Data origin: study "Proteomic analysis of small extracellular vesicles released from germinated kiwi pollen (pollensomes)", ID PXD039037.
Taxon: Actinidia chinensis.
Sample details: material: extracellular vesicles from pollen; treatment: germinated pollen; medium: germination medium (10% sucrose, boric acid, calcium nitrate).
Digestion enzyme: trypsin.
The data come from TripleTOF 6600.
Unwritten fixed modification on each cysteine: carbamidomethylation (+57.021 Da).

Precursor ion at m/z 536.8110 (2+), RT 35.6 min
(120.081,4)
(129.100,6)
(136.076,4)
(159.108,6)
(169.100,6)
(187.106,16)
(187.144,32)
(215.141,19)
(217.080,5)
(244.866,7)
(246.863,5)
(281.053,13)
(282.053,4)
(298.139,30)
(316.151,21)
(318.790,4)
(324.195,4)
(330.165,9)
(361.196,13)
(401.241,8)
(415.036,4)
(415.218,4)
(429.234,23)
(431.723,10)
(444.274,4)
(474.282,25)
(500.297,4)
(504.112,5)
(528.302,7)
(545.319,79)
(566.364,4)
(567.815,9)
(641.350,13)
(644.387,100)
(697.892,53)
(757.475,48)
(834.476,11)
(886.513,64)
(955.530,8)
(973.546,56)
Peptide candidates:
1) VSEIVAIWR, probability 0.99
Formula: C50H81N13O13 | Precursor mass error: -0.2 ppm | Matched intensity: 69% | Bonds covered: 7 of 8
Identified fragments:
(120.081,4) "?"
(129.100,6) "?"
(136.076,4) "?"
(159.108,6) "?"
(169.100,6) "b2-H2O"
(187.106,16) "b2"
(187.144,32) "?"
(215.141,19) "?"
(217.080,5) "int(SE)"
(244.866,7) "?"
(246.863,5) "?"
(281.053,13) "?"
(282.053,4) "?"
(298.139,30) "b3-H2O"
(316.151,21) "b3"
(318.790,4) "?"
(324.195,4) "?"
(330.165,9) "int(SEI)"
(361.196,13) "y2"
(401.241,8) "a4"
(415.036,4) "?"
(415.218,4) "?"
(429.234,23) "b4"
(431.723,10) "?"
(444.274,4) "?"
(474.282,25) "y3"
(500.297,4) "?"
(504.112,5) "?"
(528.302,7) "b5"
(545.319,79) "y4"
(566.364,4) "?"
(567.815,9) "?"
(641.350,13) "?"
(644.387,100) "y5"
(697.892,53) "?"
(757.475,48) "y6"
(834.476,11) "?"
(886.513,64) "y7"
(955.530,8) "y8-H2O"
(973.546,56) "y8"